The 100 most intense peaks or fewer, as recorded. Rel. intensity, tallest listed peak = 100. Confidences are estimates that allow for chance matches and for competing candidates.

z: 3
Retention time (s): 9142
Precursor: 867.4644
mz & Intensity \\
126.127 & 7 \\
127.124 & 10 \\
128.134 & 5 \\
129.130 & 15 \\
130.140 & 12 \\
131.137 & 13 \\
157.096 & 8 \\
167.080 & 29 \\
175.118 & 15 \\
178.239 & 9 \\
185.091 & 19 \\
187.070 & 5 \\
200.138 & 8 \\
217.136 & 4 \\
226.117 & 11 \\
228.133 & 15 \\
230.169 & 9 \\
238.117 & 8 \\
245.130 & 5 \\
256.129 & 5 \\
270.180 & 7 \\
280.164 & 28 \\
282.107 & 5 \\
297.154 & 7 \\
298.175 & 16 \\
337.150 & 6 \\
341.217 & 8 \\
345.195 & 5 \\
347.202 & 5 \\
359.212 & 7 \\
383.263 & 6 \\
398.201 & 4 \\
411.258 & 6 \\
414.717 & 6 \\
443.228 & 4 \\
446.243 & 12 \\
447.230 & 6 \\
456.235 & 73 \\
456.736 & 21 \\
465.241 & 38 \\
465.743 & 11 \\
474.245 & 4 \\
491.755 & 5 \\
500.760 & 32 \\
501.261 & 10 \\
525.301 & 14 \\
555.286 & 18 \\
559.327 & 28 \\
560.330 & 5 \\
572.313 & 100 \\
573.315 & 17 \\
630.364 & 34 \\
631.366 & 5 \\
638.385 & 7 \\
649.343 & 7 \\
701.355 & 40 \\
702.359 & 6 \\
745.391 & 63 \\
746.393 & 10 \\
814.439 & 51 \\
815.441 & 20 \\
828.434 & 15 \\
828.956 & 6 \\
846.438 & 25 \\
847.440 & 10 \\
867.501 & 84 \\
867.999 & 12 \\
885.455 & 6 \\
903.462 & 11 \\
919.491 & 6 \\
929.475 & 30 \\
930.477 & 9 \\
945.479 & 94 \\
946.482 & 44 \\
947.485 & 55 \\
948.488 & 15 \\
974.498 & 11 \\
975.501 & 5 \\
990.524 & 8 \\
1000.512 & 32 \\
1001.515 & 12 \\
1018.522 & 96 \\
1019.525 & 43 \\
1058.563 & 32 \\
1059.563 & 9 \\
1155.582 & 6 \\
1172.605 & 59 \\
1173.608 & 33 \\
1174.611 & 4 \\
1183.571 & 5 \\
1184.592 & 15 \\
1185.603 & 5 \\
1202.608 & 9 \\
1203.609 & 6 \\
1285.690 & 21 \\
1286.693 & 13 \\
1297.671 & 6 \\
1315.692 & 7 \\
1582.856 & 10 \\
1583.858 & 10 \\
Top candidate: [TMT6plex]-ESLADTTAPSLINIMIEPQATR
Probability: 0.99
Alternatives: n/a
Modified residues: a TMT 6/10/11-plex tag on the N-terminus | Molecular formula: C109[13C]4H191N28[15N]O38S | Theoretical neutral mass: 2599.3730 Da | Cleavages seen: 18 of 21 | Protein match: 2-hydroxyacyl-CoA lyase (HACL1, A0ABI7ZXF7) | Protein positions: 547-568 | Species: Felis catus | Stretches of unproven order: P9-S10, P18-Q19, A20-T21
Peak annotations: 175.118 is y1, 347.202 is y3, 572.313 is y5, 701.355 is y6, 814.439 is y7, 945.479 is y8, 1058.563 is y9, 1172.605 is y10, 1285.690 is y11, 1582.856 is y14, 359.212 is b1, 446.243 is b2, 559.327 is b3, 630.364 is b4, 745.391 is b5, 846.438 is b6, 947.485 is b7, 1018.522 is b8, 1202.608 is b10, 1315.692 is b11, 555.286 is y5-NH3, 1155.582 is y10-NH3, 919.491 is y17-H2O++, 828.434 is b6-H2O, 929.475 is b7-H2O, 1000.512 is b8-H2O, 1184.592 is b10-H2O, 1297.671 is b11-H2O, 990.524 is a8, 1174.611 is a10, 157.096 is internal-PS-CO, 167.080 is internal-PS-H2O, 185.091 is internal-PS, 187.070 is internal-AD, 200.138 is internal-IN-CO, 217.136 is internal-IM-CO, 226.117 is internal-PQ, 228.133 is internal-IN, 238.117 is internal-APS-H2O, 245.130 is internal-IM, 256.129 is internal-APS, 280.164 is internal-PSL-H2O, 297.154 is internal-PQA, 298.175 is internal-PSL, 341.217 is internal-LIN, 398.201 is internal-PQAT, 411.258 is internal-PSLI, 525.301 is internal-PSLIN, 638.385 is internal-PSLINI, 230.169 is intact tag, 126.127 is reporter ion, 127.124 is reporter ion, 128.134 is reporter ion, 129.130 is reporter ion, 130.140 is reporter ion, 131.137 is reporter ion, 560.330 is b3 M+1, 573.315 is y5 M+1, 631.366 is b4 M+1, 702.359 is y6 M+1, 746.393 is b5 M+1, 815.441 is y7 M+1, 847.440 is b6 M+1, 930.477 is b7-H2O M+1, 946.482 is y8 M+1, 948.488 is b7 M+1, 1001.515 is b8-H2O M+1, 1019.525 is b8 M+1, 1059.563 is y9 M+1, 1173.608 is y10 M+1, 1185.603 is b10-H2O M+1, 1203.609 is b10 M+1, 1286.693 is y11 M+1, 1583.858 is y14 M+1

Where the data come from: The specimen is from Felis catus. Conditions of this sample: material: kidney cortex. Peptides were produced with trypsin as the protease. Spectra were acquired on Orbitrap Fusion Lumos.